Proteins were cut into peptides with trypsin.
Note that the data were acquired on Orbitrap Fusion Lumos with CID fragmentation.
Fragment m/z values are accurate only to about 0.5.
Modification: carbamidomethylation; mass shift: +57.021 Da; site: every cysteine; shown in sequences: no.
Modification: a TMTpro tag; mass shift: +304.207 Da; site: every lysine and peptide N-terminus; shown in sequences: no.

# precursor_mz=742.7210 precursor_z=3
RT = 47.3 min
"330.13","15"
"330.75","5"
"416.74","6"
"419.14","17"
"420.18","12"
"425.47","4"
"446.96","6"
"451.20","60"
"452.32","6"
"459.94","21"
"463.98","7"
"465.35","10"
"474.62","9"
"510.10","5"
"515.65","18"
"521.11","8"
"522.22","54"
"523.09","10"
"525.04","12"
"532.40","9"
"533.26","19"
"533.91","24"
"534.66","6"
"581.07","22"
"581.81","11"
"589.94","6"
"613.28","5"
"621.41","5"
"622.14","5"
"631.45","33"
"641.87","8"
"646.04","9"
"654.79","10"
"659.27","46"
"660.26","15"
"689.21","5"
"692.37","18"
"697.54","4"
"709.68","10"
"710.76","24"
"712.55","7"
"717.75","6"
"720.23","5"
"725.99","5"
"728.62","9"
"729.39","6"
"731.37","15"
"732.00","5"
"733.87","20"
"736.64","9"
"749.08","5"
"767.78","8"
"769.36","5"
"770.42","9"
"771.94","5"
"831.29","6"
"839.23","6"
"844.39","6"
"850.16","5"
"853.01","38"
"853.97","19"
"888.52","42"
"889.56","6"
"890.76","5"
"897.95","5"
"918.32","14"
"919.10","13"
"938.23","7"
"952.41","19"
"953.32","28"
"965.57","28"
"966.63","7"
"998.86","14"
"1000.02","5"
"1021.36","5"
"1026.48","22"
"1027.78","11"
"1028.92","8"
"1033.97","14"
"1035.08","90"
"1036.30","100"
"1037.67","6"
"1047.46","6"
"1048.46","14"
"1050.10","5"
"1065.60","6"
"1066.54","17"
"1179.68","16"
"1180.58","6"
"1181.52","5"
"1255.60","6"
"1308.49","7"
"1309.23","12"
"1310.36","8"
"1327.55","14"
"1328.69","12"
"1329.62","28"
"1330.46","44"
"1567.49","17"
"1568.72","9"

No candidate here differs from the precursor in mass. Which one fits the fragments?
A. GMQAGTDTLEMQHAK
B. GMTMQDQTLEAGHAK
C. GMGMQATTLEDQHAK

Choice A, GMQAGTDTLEMQHAK. Matched b and y ions: 22 for A, 9 for B and 9 for C.

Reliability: high
Explained peaks: 451.20 [y1] | 522.22 [y2] | 659.27 [y3] | 888.52 [b14^2] | 853.01 [b13^2] | 631.45 [y8^2] | 533.91 [b8^2] | 581.07 [y7^2 or b9-H2O^2] | 459.94 [y5^2 or y9^3] | 692.37 [b4] | 1567.49 [b12] | 1066.54 [b8] | 1179.68 [b9] | 660.26 [y3 isotope] | 330.13 [y3^2] | 731.37 [b5-H2O] | 918.32 [y5] | 1048.46 [b8-H2O] | 523.09 [y2 isotope] | 654.79 [b10^2] | 736.64 [precursor-H2O^3] | 770.42 [y4-NH3] | 767.78 [y11^2] | 1308.49 [b10] | 1180.58 [b9 isotope] | 1047.46 [y6] | 452.32 [y1 isotope] | 720.23 [b11^2] | 850.16 [b6] | 621.41 [b3] | 769.36 [y4-H2O]